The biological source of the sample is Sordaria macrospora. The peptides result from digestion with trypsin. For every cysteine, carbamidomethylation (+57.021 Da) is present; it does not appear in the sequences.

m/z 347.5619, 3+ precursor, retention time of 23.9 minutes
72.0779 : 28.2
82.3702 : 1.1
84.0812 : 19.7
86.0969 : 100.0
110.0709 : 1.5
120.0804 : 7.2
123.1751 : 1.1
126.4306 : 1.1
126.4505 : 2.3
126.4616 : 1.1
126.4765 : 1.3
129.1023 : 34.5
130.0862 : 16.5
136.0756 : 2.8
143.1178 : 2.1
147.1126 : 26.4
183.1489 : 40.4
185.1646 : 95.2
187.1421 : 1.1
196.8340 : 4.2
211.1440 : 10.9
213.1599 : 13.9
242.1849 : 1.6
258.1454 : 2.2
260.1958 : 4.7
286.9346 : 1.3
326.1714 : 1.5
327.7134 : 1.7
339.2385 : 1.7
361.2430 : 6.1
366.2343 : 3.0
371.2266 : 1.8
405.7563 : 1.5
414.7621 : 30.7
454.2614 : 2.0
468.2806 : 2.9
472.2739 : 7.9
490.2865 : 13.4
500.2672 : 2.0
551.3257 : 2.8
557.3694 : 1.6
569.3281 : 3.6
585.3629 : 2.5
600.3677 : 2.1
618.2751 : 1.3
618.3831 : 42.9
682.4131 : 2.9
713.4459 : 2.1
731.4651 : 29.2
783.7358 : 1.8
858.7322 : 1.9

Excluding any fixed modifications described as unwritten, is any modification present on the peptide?
The answer is no.

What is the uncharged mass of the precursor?
By the relation M = (m/z − 1.00728) × 3, M is 1039.664 Da.

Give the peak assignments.
  86.0969 imm L/I
  129.1023 y1-H2O
  72.0779 imm V
  147.1126 y1
  84.0812 imm K-NH3
  130.0862 y1-NH3
  682.4131 b6
  339.2385 b3
  242.1849 b2

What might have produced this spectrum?
KLPLETIVK, 85%; else anything else, 15%